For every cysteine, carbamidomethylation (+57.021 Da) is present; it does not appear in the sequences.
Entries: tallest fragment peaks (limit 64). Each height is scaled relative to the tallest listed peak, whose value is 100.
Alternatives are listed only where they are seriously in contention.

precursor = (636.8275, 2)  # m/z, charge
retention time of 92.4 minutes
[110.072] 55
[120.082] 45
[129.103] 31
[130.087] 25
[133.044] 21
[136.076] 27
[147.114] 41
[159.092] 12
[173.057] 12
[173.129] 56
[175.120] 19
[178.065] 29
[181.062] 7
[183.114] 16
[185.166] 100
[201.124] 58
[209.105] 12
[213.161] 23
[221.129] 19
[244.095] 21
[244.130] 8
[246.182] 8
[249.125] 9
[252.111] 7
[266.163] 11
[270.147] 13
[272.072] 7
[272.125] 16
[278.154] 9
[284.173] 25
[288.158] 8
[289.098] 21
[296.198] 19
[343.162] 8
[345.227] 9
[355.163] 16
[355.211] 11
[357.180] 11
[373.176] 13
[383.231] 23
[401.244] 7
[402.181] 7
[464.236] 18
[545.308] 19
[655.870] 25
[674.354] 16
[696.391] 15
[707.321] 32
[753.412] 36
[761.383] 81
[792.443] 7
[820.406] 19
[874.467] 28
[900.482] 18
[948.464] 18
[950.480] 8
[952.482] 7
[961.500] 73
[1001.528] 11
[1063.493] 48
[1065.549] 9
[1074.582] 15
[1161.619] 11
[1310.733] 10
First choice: GDVTFGPMLAHK
Assignment confidence: 99%
Alternative assignments: n/a
PTMs: none; Calculated monoisotopic mass: 1271.6332 Da; Cleavages seen: 8 of 11; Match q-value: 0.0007; From protein: Dihydrolipoyl dehydrogenase (LPD1, Q59RQ6); Position in protein: 337-348; Order not fixed by the main ion series: G1-D2, P7-L9
Peak assignments:
m/z 147.11: y(1)
m/z 284.17: y(2)
m/z 355.21: y(3)
m/z 696.39: y(6)
m/z 753.41: y(7)
m/z 900.48: y(8)
m/z 1001.53: y(9)
m/z 173.06: b(2)
m/z 272.13: b(3)
m/z 373.18: b(4)
m/z 129.10: y(1)-H2O
m/z 130.09: y(1)-NH3
m/z 266.16: y(2)-H2O
m/z 355.16: b(4)-H2O
m/z 244.13: a(3)
m/z 110.07: Imm-H
m/z 120.08: Imm-F

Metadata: Biological source: Candida albicans. Experimental condition: material: isolated mitochondria; extract: FASP trypsin digest. Proteins were digested with trypsin. Mass spectrometer: LTQ Orbitrap Elite. Fragmentation method: HCD.